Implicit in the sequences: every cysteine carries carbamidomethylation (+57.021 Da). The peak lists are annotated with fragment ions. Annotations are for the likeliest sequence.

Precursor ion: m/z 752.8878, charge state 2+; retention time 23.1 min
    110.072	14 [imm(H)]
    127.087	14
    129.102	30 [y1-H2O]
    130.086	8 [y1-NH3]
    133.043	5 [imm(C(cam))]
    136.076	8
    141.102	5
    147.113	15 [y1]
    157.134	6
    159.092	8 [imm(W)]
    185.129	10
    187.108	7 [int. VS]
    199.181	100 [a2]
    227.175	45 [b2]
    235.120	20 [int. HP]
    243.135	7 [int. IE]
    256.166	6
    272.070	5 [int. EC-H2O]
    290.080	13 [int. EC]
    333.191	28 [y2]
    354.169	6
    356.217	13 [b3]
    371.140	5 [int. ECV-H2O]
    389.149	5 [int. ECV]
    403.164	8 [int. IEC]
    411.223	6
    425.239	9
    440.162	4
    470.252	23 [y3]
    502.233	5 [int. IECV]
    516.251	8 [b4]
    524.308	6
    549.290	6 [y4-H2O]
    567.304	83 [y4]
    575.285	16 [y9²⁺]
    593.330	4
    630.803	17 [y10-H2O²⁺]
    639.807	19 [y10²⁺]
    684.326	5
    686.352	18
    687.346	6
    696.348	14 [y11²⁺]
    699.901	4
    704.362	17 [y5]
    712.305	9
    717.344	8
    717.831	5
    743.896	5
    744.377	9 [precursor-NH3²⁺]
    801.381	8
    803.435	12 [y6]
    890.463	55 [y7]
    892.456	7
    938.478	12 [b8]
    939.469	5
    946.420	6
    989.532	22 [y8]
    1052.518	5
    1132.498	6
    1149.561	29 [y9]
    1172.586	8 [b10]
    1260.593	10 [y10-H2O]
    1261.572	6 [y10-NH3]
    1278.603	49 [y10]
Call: IIECVSVHPHWK (confidence 0.99)
Mods: only the fixed ones; Chemical formula: C69H105N19O17S; Calculated mass: 1503.7657 Da; Mass error: -3.1 ppm; Measured neutral mass: 1503.761 Da

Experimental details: Species sampled: Homo sapiens. Sample conditions: run type: fraction series; strain: MHCC97H; material: cells; health: hepatocellular carcinoma; method: Q Exactive, data-dependent LC-MS/MS; fraction: fraction 12. The peptide ions were fragmented by HCD.